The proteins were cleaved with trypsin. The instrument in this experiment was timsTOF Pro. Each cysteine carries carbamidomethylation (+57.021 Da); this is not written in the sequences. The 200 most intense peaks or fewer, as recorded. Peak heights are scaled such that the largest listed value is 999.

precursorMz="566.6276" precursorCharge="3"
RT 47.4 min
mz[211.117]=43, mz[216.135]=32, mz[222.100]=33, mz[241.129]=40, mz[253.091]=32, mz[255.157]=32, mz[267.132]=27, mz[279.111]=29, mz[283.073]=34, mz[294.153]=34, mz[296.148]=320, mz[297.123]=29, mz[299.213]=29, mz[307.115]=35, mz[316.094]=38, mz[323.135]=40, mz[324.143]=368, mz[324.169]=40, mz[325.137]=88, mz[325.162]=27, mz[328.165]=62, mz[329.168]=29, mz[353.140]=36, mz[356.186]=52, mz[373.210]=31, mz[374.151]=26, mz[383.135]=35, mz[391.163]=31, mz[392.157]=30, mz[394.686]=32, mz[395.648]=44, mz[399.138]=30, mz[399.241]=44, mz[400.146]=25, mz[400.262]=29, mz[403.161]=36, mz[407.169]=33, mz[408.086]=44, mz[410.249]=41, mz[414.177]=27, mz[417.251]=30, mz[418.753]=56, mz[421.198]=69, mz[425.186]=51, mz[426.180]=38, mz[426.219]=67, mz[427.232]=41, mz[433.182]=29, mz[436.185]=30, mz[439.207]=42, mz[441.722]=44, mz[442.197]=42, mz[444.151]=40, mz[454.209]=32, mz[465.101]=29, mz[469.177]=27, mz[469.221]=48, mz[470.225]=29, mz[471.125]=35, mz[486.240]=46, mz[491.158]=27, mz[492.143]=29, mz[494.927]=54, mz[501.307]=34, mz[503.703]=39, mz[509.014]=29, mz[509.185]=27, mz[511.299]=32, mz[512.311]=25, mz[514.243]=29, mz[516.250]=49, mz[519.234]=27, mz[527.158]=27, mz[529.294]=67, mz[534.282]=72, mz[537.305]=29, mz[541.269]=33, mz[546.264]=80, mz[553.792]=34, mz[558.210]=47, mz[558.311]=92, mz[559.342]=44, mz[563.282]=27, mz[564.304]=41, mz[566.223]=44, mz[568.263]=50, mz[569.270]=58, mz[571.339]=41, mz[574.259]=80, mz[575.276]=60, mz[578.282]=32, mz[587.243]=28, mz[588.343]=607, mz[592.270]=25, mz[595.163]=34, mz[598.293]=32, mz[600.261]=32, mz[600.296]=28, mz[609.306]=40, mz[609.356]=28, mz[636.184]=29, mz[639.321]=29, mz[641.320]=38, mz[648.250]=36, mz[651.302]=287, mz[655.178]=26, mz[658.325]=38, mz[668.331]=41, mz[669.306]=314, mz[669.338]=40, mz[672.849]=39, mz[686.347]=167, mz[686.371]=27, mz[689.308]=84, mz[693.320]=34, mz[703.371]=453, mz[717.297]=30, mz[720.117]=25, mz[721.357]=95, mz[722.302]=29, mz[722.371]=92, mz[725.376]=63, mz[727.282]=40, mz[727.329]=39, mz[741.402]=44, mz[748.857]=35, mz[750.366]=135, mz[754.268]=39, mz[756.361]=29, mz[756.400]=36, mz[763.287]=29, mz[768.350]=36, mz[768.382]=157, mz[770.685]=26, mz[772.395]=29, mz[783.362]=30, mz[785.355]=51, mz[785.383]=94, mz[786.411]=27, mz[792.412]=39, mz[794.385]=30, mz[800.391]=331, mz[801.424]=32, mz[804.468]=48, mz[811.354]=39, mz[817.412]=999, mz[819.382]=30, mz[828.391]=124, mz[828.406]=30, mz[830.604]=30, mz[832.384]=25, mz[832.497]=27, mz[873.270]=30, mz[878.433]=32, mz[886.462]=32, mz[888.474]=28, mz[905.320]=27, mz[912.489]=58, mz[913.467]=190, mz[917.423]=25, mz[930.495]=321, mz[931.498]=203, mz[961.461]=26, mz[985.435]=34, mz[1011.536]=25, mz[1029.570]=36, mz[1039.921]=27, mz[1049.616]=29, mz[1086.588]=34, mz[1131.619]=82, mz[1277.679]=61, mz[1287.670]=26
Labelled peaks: 400.262 [y3 +RPK], 501.307 [y4 +T], 588.343 [y5 +S], 703.371 [y6 +D], 817.412 [y7 +N], 930.495 [y8 +I], 1029.570 [y9 +V], 1277.679 [y11 +FT], 324.143 [b2 +HW], 421.198 [b3 +P], 568.263 [b4 +F], 669.306 [b5 +T], 768.382 [b6 +V], 686.347 [y6-NH3], 800.391 [y7-NH3], 912.489 [y8-H2O], 913.467 [y8-NH3], 772.395 [y13-NH3++], 651.302 [b5-H2O], 750.366 [b6-H2O], 296.148 [a2], 641.320 [a5], 931.498 [y8 isotope]
Peptide: HWPFTVINDSTRPK, 99%
Mods: none
Chemical formula: C78H116N22O21
Calculated mass: 1696.8685 Da
Precursor error: -4.5 ppm
Matched intensity: 47%
Cleavages seen: 10 of 13